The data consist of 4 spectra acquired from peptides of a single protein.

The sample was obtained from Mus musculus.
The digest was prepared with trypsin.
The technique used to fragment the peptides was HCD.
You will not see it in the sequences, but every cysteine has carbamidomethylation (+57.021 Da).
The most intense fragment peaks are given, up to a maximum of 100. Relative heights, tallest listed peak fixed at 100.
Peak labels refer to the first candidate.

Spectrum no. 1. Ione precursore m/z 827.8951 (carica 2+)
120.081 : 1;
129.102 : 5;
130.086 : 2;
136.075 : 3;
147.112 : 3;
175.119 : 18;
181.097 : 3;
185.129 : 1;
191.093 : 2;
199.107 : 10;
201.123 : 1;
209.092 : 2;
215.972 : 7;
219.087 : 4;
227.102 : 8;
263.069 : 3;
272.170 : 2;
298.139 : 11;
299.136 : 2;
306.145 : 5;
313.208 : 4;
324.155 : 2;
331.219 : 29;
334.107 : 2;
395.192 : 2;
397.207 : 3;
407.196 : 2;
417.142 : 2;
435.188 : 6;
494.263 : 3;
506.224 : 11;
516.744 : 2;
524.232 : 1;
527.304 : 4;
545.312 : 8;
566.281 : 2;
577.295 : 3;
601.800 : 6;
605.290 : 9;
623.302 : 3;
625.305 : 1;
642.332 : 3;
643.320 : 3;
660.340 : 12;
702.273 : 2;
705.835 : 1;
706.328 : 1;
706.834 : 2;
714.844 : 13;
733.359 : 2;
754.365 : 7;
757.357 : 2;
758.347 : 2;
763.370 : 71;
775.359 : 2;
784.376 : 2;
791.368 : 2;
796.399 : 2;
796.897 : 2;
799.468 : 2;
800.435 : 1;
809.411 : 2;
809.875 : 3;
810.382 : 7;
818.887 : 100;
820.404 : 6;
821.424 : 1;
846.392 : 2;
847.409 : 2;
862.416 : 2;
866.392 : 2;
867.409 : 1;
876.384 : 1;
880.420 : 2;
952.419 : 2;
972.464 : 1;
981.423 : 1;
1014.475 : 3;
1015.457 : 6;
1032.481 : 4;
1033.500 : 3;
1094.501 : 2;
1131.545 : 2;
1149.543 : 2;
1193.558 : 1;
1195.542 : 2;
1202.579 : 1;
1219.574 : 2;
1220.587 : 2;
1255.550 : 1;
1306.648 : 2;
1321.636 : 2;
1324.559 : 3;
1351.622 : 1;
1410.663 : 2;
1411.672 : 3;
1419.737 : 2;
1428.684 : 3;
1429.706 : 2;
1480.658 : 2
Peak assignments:
y(1)+ 175.119
y(2)+ 331.219
y(4)+ 545.312
y(5)+ 660.340
y(6)+ 775.359
y(7)+ 846.392
y(8)+ 1032.481
y(8)++ 516.744
y(9)+ 1131.545
y(9)++ 566.281
y(10)+ 1202.579
y(10)++ 601.800
y(12)+ 1428.684
y(12)++ 714.844
y(13)++ 763.370
b(2)+ 227.102
b(3)+ 324.155
b(5)+ 524.232
b(6)+ 623.302
b(8)+ 880.420
b(12)+ 1324.559
b(13)+ 1480.658
y(2)-H2O+ 313.208
y(4)-H2O+ 527.304
y(5)-H2O+ 642.332
y(5)-NH3+ 643.320
y(6)-H2O+ 757.357
y(6)-NH3+ 758.347
y(8)-H2O+ 1014.475
y(8)-NH3+ 1015.457
y(12)-H2O+ 1410.663
y(12)-NH3+ 1411.672
y(12)-H2O++ 705.835
y(12)-NH3++ 706.328
y(13)-H2O++ 754.365
b(2)-H2O+ 209.092
b(3)-H2O+ 306.145
b(4)-H2O+ 435.188
b(5)-H2O+ 506.224
b(6)-H2O+ 605.290
b(7)-H2O+ 791.368
b(8)-H2O+ 862.416
a(2)+ 199.107
p-H2O++ 818.887
internal PEA 298.139
internal PPEA 395.192
internal PEAV 397.207
y(12)-NH3++ iso1 706.834
Best candidate: EPPEAVWADDVDRR [99%]

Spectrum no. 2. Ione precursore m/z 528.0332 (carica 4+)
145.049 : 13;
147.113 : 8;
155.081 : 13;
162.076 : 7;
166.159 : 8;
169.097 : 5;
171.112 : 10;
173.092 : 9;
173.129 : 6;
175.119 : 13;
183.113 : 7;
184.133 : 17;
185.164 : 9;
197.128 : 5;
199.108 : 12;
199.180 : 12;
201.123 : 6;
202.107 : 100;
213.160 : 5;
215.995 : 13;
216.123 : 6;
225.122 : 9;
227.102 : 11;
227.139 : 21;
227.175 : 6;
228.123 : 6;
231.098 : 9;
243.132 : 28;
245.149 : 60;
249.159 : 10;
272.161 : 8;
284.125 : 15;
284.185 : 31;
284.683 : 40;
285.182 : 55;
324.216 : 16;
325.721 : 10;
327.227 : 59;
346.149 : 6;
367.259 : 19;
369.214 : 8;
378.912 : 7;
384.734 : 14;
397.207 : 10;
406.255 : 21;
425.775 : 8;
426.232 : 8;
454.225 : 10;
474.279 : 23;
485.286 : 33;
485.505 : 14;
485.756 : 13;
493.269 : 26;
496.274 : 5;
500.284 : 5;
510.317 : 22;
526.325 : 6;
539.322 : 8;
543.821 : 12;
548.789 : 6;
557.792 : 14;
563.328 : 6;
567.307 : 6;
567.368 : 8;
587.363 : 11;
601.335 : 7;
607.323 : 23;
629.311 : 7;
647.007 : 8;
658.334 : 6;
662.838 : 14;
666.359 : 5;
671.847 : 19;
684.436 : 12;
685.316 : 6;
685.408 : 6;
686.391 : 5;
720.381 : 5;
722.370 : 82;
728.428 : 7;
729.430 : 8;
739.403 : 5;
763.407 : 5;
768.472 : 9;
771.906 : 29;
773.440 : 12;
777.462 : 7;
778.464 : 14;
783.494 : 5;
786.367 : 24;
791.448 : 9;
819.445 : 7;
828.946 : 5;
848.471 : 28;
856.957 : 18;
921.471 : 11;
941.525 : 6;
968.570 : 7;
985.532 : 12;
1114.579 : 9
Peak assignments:
y(1)+ 147.113
y(4)+ 474.279
y(5)+ 587.363
y(7)+ 791.448
y(8)+ 848.471
y(9)+ 985.532
y(9)++ 493.269
y(10)+ 1114.579
y(10)++ 557.792
y(11)++ 607.323
y(12)++ 671.847
y(13)++ 722.370
y(14)++ 771.906
y(16)++ 856.957
y(17)++ 921.471
y(18)+++ 647.007
y(18)++++ 485.505
b(2)+ 171.112
b(4)+ 397.207
b(5)+ 454.225
b(6)+ 567.307
y(10)-H2O++ 548.789
y(12)-H2O++ 662.838
y(15)-H2O++ 819.445
a(4)+ 369.214
a(5)+ 426.232
a(6)+ 539.322
internal GPE 284.125
internal PEGLV 496.274
y(18)++++ iso1 485.756
Best candidate: IGPEGLVTEVEHGGFLGNRK [99%]

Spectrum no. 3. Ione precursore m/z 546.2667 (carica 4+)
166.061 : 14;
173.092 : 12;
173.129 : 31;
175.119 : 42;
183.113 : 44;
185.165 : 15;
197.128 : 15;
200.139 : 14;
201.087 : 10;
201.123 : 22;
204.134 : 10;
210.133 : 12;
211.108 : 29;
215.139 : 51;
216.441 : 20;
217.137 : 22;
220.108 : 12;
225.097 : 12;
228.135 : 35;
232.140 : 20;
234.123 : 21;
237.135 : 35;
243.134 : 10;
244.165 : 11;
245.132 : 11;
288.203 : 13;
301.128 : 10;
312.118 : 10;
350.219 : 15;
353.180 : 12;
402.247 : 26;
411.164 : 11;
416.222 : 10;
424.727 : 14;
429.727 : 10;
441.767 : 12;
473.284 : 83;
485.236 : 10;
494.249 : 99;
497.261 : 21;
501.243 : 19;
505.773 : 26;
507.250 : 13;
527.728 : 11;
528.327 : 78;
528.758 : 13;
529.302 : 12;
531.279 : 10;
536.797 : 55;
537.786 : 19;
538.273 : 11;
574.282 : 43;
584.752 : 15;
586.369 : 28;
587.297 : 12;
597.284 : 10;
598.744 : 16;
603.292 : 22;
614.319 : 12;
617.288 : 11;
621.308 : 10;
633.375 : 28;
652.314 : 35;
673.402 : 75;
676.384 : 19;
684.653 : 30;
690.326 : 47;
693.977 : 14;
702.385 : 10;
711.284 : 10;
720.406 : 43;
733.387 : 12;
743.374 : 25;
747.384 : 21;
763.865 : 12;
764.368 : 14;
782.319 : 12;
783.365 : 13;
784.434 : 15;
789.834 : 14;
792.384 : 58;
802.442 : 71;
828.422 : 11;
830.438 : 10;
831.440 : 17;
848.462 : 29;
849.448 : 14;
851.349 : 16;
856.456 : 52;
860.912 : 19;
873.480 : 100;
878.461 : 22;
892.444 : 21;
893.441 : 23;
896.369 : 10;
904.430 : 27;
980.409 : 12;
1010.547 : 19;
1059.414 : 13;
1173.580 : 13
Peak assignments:
y(1)+ 175.119
y(2)+ 288.203
y(3)+ 402.247
y(4)+ 473.284
y(5)+ 586.369
y(6)+ 673.402
y(7)+ 802.442
y(8)+ 873.480
y(9)+ 1010.547
y(9)++ 505.773
y(13)++ 763.865
y(14)++ 792.384
y(15)++ 860.912
y(15)+++ 574.282
y(16)++ 904.430
y(16)+++ 603.292
y(17)+++ 652.314
y(18)+++ 690.326
b(2)+ 228.135
y(7)-H2O+ 784.434
y(8)-NH3+ 856.456
y(9)-NH3++ 497.261
b(2)-NH3+ 211.108
b(14)-H2O++ 789.834
a(2)+ 200.139
internal AE-CO 173.092
internal SI-CO 173.129
internal SI-H2O 183.113
internal AE 201.087
internal SI 201.123
internal SH 225.097
internal YH 301.128
internal GSHE 411.164
y(13)++ iso1 764.368
Best candidate: LNFSHGSHEYHAESIANIR [99%]

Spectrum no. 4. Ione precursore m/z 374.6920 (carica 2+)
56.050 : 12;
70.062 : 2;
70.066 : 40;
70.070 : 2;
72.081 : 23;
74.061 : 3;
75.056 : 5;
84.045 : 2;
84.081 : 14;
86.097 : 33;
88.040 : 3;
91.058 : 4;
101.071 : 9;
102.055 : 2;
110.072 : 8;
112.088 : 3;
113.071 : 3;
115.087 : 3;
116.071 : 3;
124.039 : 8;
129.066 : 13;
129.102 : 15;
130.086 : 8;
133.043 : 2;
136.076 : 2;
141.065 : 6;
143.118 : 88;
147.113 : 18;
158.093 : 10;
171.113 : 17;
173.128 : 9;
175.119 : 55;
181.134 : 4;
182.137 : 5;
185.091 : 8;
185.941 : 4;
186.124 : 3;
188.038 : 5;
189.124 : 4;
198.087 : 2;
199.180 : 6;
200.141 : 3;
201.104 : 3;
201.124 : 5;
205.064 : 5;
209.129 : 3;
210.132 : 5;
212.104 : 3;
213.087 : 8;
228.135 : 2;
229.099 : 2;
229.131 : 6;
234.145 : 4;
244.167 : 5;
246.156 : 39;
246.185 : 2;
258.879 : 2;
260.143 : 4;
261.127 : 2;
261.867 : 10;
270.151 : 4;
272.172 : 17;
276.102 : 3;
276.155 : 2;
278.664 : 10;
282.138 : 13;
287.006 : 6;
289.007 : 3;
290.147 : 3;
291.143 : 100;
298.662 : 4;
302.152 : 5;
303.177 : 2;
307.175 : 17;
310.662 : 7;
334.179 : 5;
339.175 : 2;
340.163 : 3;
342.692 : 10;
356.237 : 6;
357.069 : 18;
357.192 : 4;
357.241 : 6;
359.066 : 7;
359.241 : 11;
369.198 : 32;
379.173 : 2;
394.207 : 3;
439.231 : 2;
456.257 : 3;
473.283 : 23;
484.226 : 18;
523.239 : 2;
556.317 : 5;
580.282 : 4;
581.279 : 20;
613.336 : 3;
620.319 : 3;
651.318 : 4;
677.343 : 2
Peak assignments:
y(1)+ 175.119
y(2)+ 246.156
y(3)+ 359.241
y(4)+ 473.283
y(5)+ 620.319
y(5)++ 310.662
y(6)+ 677.343
y(6)++ 339.175
b(2)+ 129.066
b(3)+ 276.102
y(1)-NH3+ 158.093
y(2)-NH3+ 229.131
y(4)-NH3+ 456.257
y(5)-CH4SO+ 556.317
y(5)-CH4SO++ 278.664
y(5)-NH3++ 302.152
y(6)-CH4SO++ 307.175
b(3)-CH4SO+ 212.104
b(5)-CH4SO+ 439.231
a(2)+ 101.071
p-CH4SO++ 342.692
immonium L/I 86.097
immonium R-NH3 112.088
Best candidate: AGM[Oxidation]NIAR [99%]

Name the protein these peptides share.
Pyruvate kinase PKLR (Pklr, P53657).

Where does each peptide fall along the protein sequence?
AGMNIAR (110-116), LNFSHGSHEYHAESIANIR (117-135), IGPEGLVTEVEHGGFLGNRK (231-250), EPPEAVWADDVDRR (519-532).

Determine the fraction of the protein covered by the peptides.
60 of 574 residues covered (10%).